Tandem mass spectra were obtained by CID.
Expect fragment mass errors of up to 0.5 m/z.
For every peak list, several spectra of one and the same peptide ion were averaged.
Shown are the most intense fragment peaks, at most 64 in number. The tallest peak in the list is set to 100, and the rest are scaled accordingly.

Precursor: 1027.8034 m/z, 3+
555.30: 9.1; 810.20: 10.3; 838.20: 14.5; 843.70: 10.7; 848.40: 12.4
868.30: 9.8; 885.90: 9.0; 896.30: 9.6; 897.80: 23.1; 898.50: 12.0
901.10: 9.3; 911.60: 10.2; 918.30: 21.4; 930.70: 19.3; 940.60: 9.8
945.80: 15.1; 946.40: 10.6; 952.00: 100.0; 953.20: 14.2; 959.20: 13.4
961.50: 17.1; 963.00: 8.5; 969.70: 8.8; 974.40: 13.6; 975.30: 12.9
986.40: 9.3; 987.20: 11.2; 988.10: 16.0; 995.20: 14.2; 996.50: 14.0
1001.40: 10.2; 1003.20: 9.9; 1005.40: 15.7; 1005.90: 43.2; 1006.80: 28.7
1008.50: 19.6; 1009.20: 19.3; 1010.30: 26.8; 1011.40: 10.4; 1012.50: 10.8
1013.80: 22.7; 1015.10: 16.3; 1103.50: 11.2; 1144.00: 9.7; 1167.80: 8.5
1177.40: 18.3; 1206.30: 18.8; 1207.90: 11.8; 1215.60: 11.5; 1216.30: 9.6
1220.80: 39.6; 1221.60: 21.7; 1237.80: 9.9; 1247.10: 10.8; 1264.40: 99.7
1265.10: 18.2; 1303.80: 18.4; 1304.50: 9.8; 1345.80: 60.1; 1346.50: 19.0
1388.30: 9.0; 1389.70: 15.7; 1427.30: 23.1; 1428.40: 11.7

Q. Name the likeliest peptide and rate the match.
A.
#1 DIYYSSM(+15.99)EEIC(+57.02)GGEKPYLSPDILEEK: high, 99%

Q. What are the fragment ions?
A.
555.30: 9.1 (b4); 810.20: 10.3 (?); 838.20: 14.5 (y15++); 843.70: 10.7 (?); 848.40: 12.4 (?)
868.30: 9.8 (?); 885.90: 9.0 (?); 896.30: 9.6 (?); 897.80: 23.1 (?); 898.50: 12.0 (?)
901.10: 9.3 (?); 911.60: 10.2 (?); 918.30: 21.4 (y16++); 930.70: 19.3 (y8); 940.60: 9.8 (?)
945.80: 15.1 (?); 946.40: 10.6 (?); 952.00: 100.0 (y24+++); 953.20: 14.2 (?); 959.20: 13.4 (?)
961.50: 17.1 (?); 963.00: 8.5 (?); 969.70: 8.8 (?); 974.40: 13.6 (?); 975.30: 12.9 (?)
986.40: 9.3 (?); 987.20: 11.2 (?); 988.10: 16.0 (?); 995.20: 14.2 (?); 996.50: 14.0 (?)
1001.40: 10.2 (?); 1003.20: 9.9 (?); 1005.40: 15.7 (b8); 1005.90: 43.2 (?); 1006.80: 28.7 (?)
1008.50: 19.6 (?); 1009.20: 19.3 (?); 1010.30: 26.8 (?); 1011.40: 10.4 (?); 1012.50: 10.8 (?)
1013.80: 22.7 (?); 1015.10: 16.3 (?); 1103.50: 11.2 (y19++); 1144.00: 9.7 (?); 1167.80: 8.5 (?)
1177.40: 18.3 (y20++); 1206.30: 18.8 (?); 1207.90: 11.8 (?); 1215.60: 11.5 (?); 1216.30: 9.6 (?)
1220.80: 39.6 (y21++); 1221.60: 21.7 (?); 1237.80: 9.9 (?); 1247.10: 10.8 (?); 1264.40: 99.7 (y22++)
1265.10: 18.2 (?); 1303.80: 18.4 (y11); 1304.50: 9.8 (?); 1345.80: 60.1 (y23++); 1346.50: 19.0 (?)
1388.30: 9.0 (?); 1389.70: 15.7 (?); 1427.30: 23.1 (y24++); 1428.40: 11.7 (?)

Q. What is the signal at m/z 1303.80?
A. m/z 1303.80 is due to y11, that is, the last 11 residues (PYLSPDILEEK), charge 1+.

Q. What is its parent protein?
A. Atlastin-3 (Atl3, Q0ZHH6), residues 361 to 386.

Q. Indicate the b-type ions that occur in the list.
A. b4 and b8.